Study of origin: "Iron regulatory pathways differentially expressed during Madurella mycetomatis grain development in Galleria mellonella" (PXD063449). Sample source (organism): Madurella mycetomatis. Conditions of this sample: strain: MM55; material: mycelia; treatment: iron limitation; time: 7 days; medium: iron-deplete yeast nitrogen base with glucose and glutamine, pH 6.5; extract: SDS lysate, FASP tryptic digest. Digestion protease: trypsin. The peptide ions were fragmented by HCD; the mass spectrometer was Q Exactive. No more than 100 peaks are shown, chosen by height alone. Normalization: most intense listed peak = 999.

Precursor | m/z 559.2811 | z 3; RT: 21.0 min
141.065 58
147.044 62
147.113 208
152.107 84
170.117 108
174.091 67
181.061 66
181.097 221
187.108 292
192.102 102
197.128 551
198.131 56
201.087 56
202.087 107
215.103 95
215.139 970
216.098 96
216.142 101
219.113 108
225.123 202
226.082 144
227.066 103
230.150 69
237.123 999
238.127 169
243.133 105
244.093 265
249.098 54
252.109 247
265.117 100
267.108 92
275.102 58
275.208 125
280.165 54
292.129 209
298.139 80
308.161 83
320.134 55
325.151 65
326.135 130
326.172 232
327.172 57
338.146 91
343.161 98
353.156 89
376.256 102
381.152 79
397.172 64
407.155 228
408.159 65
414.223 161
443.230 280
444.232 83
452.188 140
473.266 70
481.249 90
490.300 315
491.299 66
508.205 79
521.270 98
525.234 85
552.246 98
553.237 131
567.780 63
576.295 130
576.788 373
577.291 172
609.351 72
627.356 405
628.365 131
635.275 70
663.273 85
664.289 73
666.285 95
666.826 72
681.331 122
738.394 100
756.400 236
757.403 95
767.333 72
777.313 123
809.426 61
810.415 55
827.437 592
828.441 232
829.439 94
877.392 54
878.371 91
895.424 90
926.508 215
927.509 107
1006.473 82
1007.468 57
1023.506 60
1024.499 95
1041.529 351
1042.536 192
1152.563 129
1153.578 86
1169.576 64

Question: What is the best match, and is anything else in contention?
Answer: ELTYQDVAEHNTKK
Reliability: 0.99

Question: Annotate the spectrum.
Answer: 147.113 (y1); 187.108 (int DV-CO); 201.087 (int AE); 215.103 (int DV); 215.139 (a2); 216.098 (int NT); 216.142 (a2 13C); 225.123 (b2-H2O); 230.150 (int TK); 237.123 (int TY-CO); 238.127 (int TY-CO 13C); 243.133 (b2); 244.093 (int QD); 249.098 (int EH-H2O); 252.109 (int HN); 265.117 (int TY); 267.108 (int EH); 275.208 (y2); 292.129 (int YQ); 320.134 (int AEH-H2O); 326.172 (b3-H2O); 338.146 (int AEH); 343.161 (int QDV); 353.156 (int HNT); 376.256 (y3); 381.152 (int EHN); 407.155 (int YQD); 408.159 (int YQD 13C); 414.223 (y7^2); 452.188 (int AEHN); 473.266 (y4-NH3); 481.249 (int HNTK); 490.300 (y4); 491.299 (y4 13C); 508.205 (int TYQD); 521.270 (y9^2); 576.295 (y10-H2O^2); 576.788 (y10-NH3^2); 577.291 (y10-NH3^2 13C); 609.351 (y5-H2O); 627.356 (y5); 628.365 (y5 13C); 666.826 (y11^2); 738.394 (y6-H2O); 756.400 (y6); 757.403 (y6 13C); 809.426 (y7-H2O); 810.415 (y7-NH3); 827.437 (y7); 828.441 (y7 13C); 829.439 (y7 13C2); 926.508 (y8); 927.509 (y8 13C); 1024.499 (y9-NH3); 1041.529 (y9); 1042.536 (y9 13C); 1152.563 (y10-NH3); 1169.576 (y10)

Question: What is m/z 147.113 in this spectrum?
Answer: m/z 147.113 is identified as y1, representing the last residue (K), charge 1+.